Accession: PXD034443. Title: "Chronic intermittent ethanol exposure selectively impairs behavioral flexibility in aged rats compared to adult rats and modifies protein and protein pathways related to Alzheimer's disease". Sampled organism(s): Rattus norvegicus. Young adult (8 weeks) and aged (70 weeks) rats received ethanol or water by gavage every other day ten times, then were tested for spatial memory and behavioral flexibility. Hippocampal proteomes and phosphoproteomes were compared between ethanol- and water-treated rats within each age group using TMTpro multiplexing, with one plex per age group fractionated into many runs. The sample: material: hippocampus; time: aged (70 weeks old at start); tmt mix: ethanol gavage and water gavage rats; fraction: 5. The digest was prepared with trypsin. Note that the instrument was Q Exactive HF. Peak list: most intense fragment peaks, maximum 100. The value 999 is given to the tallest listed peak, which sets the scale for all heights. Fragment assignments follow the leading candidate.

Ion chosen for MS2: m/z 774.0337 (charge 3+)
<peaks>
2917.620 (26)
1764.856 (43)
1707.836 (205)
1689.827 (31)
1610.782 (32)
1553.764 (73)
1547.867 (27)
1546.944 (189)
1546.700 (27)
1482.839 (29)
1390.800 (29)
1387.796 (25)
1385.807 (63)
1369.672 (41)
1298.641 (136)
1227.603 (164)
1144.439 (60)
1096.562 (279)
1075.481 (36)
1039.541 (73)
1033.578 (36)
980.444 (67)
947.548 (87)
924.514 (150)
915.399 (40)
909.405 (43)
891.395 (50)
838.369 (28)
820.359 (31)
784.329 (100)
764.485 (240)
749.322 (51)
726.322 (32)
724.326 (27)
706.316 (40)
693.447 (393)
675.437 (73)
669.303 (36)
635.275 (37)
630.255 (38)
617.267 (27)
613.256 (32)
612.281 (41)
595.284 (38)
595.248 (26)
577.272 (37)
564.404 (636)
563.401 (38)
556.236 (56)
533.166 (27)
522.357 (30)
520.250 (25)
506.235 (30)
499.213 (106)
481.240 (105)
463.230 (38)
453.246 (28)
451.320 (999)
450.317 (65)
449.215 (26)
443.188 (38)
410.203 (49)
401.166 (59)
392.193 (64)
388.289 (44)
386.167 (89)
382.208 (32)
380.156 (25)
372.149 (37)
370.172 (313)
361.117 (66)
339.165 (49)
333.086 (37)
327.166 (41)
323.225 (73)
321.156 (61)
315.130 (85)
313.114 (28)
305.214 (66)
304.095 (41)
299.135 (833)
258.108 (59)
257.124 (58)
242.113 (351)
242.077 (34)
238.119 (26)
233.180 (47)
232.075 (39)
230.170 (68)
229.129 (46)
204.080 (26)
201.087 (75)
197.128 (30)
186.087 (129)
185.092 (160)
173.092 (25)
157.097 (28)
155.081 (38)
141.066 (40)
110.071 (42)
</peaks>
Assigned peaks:
y1	451.32
y2	564.40
y3	693.45
y4	764.49
y5	924.51
y6	1039.54
y7	1096.56
y8	1227.60
y9	1298.64
y10	1369.67
y12	1553.76
y13	1610.78
y14	1707.84
y15	1764.86
b2	185.09
b3	242.11
b4	299.14
b5	370.17
b6	499.21
b7	556.24
b8	613.26
y3-H2O	675.44
y14-H2O	1689.83
b8-H2O	595.25
b10-H2O	749.32
b14-H2O	1075.48
a2	157.10
int. GP	155.08
int. AE-CO	173.09
int. AGG	186.09
int. AE	201.09
int. C(cam)A-CO	204.08
int. C(cam)A	232.08
int. AGGA	257.12
int. GAE	258.11
int. MGD	304.10
int. GGAE	315.13
int. PSAA	327.17
int. GDC(cam)	333.09
int. PGPS	339.17
int. C(cam)AE	361.12
int. PGPSA	410.20
int. PGPSAA	481.24
intact tag	305.21
Leading candidate: (ac)-AAGGAEGGPGPSAAMGDC(cam)AEIK(tmtpro)
ID confidence: confident, 99%
Alternative assignments: none found
Mass error: -0.1 ppm
Share of listed intensity explained: 72%
Bond coverage: 19 of 21
Protein match: DM1 locus, WD repeat containing (Dmwd, F1M3D2)
Species: Rattus norvegicus
Residues the ladder does not order: A1-A2, P11-S12